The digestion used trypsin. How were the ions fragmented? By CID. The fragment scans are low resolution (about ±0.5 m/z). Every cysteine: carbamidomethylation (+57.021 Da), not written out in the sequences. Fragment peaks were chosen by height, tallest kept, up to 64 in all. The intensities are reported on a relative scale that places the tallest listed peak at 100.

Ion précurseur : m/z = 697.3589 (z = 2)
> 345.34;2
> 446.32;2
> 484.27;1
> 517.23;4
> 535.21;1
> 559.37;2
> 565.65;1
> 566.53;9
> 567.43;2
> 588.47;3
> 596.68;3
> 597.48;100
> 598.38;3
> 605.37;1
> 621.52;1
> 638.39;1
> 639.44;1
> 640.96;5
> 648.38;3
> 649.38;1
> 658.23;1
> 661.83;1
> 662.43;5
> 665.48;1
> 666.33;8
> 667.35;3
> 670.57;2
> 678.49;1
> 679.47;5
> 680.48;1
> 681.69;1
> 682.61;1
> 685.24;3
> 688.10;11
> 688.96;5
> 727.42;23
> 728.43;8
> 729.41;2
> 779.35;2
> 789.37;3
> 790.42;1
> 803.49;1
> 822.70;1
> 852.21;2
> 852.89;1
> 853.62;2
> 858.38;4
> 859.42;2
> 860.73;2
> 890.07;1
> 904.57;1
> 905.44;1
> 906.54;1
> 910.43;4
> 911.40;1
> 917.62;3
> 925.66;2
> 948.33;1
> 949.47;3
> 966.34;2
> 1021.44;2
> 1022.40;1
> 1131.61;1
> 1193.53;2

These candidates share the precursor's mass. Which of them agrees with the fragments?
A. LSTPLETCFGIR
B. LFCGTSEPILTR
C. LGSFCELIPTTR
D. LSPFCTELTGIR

LSPFCTELTGIR, listed as D. The counts of b and y ions that match are 4 for A, 4 for B, 2 for C and 11 for D.

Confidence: 99%
Fragment annotation: 597.48 [y10^2+], 640.96 [y11^2+], 789.37 [y7], 790.42 [y7 isotope], 949.47 [y8]